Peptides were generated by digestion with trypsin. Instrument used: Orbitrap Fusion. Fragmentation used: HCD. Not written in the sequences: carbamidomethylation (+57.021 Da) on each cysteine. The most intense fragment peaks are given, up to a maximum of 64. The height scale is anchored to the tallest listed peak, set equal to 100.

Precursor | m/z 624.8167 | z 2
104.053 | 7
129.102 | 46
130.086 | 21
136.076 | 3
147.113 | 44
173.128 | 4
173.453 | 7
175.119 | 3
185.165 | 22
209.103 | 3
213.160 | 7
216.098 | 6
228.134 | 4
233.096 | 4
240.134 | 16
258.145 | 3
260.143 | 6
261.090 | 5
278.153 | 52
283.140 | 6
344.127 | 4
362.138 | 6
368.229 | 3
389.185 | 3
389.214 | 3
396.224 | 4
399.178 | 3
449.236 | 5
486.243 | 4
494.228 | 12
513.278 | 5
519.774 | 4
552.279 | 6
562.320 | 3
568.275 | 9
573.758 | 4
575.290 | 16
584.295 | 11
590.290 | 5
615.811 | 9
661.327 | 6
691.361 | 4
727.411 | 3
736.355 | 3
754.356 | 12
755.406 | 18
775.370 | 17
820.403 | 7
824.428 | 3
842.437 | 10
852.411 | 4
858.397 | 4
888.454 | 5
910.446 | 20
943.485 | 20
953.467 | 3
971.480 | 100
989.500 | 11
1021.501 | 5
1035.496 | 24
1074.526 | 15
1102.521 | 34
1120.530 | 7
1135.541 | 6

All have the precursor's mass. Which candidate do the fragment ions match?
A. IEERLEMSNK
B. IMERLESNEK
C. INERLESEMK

Candidate C, INERLESEMK. Count of matched b and y ions: 4 for A, 4 for B and 14 for C.

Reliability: 99%
Peak annotations: [(104.053, "imm(M)"), (129.102, "y1-18"), (130.086, "y1-17"), (147.113, "y1"), (228.134, "b2"), (260.143, "y2-18"), (278.153, "y2"), (389.185, "y3-18"), (486.243, "b8^2+"), (494.228, "y4"), (513.278, "b4"), (568.275, "y9^2+"), (615.811, "parent-18^2+"), (727.411, "a6"), (736.355, "y6"), (755.406, "b6"), (824.428, "b7-18"), (842.437, "b7"), (943.485, "a8"), (953.467, "b8-18"), (971.480, "b8"), (1021.501, "y8"), (1074.526, "a9"), (1102.521, "b9"), (1135.541, "y9")]
Likely co-fragmented peptide: METINATEGGAR (2+), giving y1 175.119, b2 261.090, b3 362.138, y6 590.290, y7 661.327, y8 775.370, y9 888.454, y10 989.500